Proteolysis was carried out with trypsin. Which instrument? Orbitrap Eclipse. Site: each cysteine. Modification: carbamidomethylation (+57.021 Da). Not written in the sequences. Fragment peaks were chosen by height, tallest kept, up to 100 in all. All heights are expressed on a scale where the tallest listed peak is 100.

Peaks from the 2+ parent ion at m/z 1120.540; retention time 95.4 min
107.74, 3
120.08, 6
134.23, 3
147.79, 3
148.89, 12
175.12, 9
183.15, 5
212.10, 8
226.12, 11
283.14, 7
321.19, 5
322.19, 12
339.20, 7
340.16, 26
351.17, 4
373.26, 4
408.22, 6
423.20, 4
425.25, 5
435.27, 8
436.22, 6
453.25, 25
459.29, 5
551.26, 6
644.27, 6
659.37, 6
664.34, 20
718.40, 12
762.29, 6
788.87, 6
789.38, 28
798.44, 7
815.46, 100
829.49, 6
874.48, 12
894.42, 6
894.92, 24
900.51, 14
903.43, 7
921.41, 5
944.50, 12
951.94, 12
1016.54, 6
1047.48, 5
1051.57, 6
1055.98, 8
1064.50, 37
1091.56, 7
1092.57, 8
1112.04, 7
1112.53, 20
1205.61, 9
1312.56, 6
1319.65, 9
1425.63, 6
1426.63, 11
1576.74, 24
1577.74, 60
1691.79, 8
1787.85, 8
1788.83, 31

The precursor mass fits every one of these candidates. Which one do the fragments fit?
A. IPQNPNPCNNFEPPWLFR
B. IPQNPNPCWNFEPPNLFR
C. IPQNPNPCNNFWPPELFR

Option A. b and y ions matched in the spectrum: 18 for A, 13 for B and 15 for C.

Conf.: 0.99
Matched peaks: 120.08: immonium F, 175.12: y1, 183.15: a2, 212.10: NP internal, 226.12: PQ internal, 321.19: b3-H2O, 322.19: y2, 339.20: b3, 340.16: PQN internal, 423.20: NPNP internal, 425.25: a4, 435.27: y3, 436.22: b4-NH3, 453.25: b4, 551.26: PQNPN internal, 664.34: b6, 718.40: y5, 762.29: PCNNFE internal, 788.87: y12^2+, 798.44: y6-NH3, 815.46: y6, 894.42: y14^2+, 921.41: b8, 944.50: y7, 1091.56: y8, 1092.57: y8 isotope, 1112.04: precursor-NH3^2+, 1205.61: y9, 1319.65: y10, 1425.63: b12, 1576.74: y12, 1787.85: y14